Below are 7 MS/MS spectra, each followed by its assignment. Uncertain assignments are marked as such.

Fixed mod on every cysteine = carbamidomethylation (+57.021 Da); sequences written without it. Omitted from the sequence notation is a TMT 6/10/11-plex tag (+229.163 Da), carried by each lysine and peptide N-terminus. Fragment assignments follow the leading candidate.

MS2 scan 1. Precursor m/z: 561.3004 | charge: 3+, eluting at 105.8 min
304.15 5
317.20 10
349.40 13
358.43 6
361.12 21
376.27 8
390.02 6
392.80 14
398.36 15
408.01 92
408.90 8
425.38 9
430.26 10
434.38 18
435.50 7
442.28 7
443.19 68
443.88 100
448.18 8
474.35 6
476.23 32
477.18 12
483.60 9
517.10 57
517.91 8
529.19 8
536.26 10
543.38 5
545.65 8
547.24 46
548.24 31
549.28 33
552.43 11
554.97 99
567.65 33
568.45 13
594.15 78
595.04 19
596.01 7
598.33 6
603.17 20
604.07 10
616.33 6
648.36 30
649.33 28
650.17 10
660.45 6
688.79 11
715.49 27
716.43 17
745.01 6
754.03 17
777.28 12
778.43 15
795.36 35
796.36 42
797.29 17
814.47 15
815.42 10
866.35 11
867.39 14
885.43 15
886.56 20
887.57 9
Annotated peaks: -
Putative peptide: not identified
Precursor neutral mass: 1680.879 Da

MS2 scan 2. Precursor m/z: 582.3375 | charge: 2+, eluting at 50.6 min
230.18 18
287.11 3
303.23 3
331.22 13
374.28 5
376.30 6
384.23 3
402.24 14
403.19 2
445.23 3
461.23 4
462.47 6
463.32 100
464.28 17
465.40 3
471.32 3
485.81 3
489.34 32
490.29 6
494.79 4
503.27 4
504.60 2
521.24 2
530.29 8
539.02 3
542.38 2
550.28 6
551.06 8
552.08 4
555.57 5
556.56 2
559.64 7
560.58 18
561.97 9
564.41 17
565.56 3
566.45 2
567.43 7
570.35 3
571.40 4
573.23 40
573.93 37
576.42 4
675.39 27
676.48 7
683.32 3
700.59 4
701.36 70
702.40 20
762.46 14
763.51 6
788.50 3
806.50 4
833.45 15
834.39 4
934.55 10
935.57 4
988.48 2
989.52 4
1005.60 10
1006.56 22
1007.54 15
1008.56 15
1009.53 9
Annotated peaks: a1 (303.23), b1 (331.22), a2 (374.28), y1 (376.30), b2-H2O (384.23), b2 (402.24), b2 isotope (403.19), y2-H2O (445.23), a3 (461.23), y2 (463.32), y2 isotope (464.28), b3-H2O (471.32), b3 (489.34), b3 isotope (490.29), prec-H2O^2 (573.23), y4 (675.39), y4 isotope (676.48), b5-H2O (683.32), b5 (701.36), b5 isotope (702.40), y5 (762.46), y5 isotope (763.51), b6 (788.50), y6 (833.45), y6 isotope (834.39)
Putative peptide: TASPDSK [moderate, 70%] or something unlisted [very weak, 30%]
Precursor neutral mass: 1162.660 Da

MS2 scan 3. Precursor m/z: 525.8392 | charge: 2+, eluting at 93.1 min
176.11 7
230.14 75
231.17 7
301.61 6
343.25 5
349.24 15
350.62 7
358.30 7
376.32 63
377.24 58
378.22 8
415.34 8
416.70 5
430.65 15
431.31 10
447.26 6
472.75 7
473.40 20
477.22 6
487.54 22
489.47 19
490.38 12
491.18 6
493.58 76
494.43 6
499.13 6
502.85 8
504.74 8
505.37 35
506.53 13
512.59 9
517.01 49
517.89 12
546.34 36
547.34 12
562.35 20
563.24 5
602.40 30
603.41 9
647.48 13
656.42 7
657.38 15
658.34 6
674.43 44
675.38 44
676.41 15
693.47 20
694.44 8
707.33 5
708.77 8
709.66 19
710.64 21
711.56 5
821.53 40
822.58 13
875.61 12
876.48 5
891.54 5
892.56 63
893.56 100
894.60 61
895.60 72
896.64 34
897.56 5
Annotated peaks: -
Putative peptide: no confident match
Precursor neutral mass: 1049.664 Da

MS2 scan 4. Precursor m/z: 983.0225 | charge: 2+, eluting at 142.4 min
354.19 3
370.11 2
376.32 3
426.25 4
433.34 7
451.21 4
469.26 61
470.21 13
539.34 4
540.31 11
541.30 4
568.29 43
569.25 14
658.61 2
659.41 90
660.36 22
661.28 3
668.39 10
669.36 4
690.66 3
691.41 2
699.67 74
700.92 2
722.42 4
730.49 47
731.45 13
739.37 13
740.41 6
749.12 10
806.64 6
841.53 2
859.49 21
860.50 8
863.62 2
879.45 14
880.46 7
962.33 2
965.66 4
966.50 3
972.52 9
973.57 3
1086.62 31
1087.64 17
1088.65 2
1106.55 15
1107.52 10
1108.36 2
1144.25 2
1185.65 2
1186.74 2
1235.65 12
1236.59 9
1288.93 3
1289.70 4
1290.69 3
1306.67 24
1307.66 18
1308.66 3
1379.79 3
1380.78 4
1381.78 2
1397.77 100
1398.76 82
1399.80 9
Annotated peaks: -
Putative peptide: no reliable match
Precursor neutral mass: 1964.030 Da

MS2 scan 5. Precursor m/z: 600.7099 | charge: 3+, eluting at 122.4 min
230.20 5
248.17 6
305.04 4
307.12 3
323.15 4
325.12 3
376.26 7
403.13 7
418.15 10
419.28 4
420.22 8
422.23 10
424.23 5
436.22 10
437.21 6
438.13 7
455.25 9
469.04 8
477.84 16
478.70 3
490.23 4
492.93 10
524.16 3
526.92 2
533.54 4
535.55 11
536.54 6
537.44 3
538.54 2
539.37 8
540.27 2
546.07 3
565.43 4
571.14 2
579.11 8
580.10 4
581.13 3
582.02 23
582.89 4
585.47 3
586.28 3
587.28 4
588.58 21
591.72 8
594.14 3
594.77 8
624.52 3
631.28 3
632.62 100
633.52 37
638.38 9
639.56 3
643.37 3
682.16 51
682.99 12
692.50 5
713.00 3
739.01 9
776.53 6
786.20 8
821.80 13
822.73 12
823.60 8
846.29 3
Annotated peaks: -
Putative peptide: not identified
Precursor neutral mass: 1799.108 Da

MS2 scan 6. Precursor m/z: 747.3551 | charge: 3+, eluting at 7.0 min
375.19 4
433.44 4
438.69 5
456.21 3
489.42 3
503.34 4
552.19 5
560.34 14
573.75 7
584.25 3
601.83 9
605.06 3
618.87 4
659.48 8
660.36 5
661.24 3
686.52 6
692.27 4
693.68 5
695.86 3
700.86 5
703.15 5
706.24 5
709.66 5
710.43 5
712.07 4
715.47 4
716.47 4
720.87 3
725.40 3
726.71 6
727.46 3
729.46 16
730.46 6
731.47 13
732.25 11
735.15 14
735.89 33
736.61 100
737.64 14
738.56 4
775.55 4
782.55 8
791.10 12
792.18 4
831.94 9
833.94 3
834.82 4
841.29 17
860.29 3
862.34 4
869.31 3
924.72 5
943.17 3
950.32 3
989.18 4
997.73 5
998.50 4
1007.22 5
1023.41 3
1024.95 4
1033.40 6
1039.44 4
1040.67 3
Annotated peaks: -
Putative peptide: unidentified
Precursor neutral mass: 2239.043 Da

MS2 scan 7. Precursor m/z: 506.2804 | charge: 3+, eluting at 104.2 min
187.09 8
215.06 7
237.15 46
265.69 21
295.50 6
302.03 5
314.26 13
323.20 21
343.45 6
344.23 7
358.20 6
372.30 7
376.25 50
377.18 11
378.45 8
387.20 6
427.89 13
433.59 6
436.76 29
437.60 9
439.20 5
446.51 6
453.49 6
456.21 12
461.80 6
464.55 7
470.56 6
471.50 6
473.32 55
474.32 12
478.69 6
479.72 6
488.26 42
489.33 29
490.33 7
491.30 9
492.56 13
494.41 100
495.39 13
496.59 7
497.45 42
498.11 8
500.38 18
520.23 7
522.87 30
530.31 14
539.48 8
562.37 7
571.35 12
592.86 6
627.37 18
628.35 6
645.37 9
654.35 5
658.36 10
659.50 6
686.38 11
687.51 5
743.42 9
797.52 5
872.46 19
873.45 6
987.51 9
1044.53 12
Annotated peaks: prec-H2O^3 (500.38), b3 (571.35), a4 (658.36), b4 (686.38), b4 isotope (687.51)
Putative peptide: LLDDSRGGEGLR [very weak, 20%] or DVSEDPATPK [very weak, 15%] or something unlisted [moderate, 65%]
Another sequence also explains some of the peaks.
Precursor neutral mass: 1515.819 Da

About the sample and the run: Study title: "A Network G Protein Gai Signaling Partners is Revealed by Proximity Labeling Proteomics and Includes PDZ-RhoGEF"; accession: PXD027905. The sample analysed here came from Homo sapiens. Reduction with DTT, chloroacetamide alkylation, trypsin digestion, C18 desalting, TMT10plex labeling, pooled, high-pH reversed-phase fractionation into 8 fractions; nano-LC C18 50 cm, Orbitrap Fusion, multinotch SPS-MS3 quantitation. The sample was digested using trypsin. Spectra were acquired by CID fragmentation; the instrument was Orbitrap Fusion. Fragments were measured at unit resolution, so match them within 0.5 m/z.